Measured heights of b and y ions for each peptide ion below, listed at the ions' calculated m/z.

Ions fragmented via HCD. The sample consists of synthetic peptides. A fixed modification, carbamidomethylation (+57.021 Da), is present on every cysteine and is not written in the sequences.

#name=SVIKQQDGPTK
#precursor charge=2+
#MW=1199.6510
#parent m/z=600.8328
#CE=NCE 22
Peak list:
402.235 <100> = y4
451.241 <33> = y8++
507.783 <100> = y9++
773.379 <67> = y7
799.431 <67> = b7
901.474 <33> = y8

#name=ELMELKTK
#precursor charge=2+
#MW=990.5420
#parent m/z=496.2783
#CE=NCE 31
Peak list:
147.113 <15> = y1
243.134 <28> = b2
248.160 <27> = y2
374.174 <10> = b3
375.215 <30> = y6++
376.255 <27> = y3
431.757 <11> = y7++
489.340 <47> = y4
503.217 <3> = b4
618.382 <55> = y5
749.423 <100> = y6
845.444 <3> = b7
862.507 <5> = y7

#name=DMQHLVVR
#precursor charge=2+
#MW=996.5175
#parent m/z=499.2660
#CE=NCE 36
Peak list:
175.119 <46> = y1
247.075 <14> = b2
274.187 <24> = y2
312.203 <35> = y5++
373.256 <55> = y3
375.133 <3> = b3
376.232 <1> = y6++
441.753 <4> = y7++
486.340 <95> = y4
512.192 <12> = b4
623.399 <100> = y5
625.276 <9> = b5
724.345 <3> = b6
751.457 <40> = y6